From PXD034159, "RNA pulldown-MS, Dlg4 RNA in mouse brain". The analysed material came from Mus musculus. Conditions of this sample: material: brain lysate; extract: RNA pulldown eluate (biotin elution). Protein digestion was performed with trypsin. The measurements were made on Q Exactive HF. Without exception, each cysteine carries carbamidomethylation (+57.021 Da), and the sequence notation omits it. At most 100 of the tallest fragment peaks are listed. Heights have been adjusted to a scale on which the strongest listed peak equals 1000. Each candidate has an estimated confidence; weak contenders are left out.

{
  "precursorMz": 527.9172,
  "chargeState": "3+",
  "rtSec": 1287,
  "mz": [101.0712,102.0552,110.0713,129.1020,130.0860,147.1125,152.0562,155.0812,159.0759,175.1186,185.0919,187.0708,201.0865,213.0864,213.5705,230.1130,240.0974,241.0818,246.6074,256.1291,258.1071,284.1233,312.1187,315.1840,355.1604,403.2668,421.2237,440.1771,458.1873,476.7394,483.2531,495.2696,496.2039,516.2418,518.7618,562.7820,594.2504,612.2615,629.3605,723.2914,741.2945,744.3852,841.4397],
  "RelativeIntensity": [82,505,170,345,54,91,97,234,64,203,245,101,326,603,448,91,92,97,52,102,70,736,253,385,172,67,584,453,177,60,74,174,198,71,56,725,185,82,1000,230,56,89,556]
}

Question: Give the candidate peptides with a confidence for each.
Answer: QEAEPGEPDPEQKK (prob. 0.99)

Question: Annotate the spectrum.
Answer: 101.0712 is a1+, 102.0552 is E immonium, 129.1020 is y1-H2O+, 130.0860 is y1-NH3+, 147.1125 is y1+, 155.0812 is internal PG, 159.0759 is internal GE-CO, 185.0919 is internal PD-CO, 187.0708 is internal GE, 201.0865 is internal EA, 213.0864 is internal PD, 230.1130 is a2+, 240.0974 is b2-H2O+, 241.0818 is b2-NH3+, 258.1071 is b2+, 284.1233 is internal EPG, 312.1187 is b3-NH3+, 315.1840 is y5++, 355.1604 is internal PEQ, 403.2668 is y3+, 421.2237 is y7++, 440.1771 is b4-H2O+, 458.1873 is b4+, 476.7394 is y8-H2O++, 483.2531 is internal PEQK, 496.2039 is internal PGEPD, 562.7820 is y10++, 594.2504 is b6-H2O+, 612.2615 is b6+, 629.3605 is y5+, 723.2914 is b7-H2O+, 744.3852 is y6+, 841.4397 is y7+

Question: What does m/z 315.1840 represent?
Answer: Assignment for m/z 315.1840: y5++, i.e. the last 5 residues (PEQKK), charge 2+.

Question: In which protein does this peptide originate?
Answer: Myosin phosphatase Rho-interacting protein (Mprip, P97434), residues 513 to 526 (not unique: other genes encoding it, 2).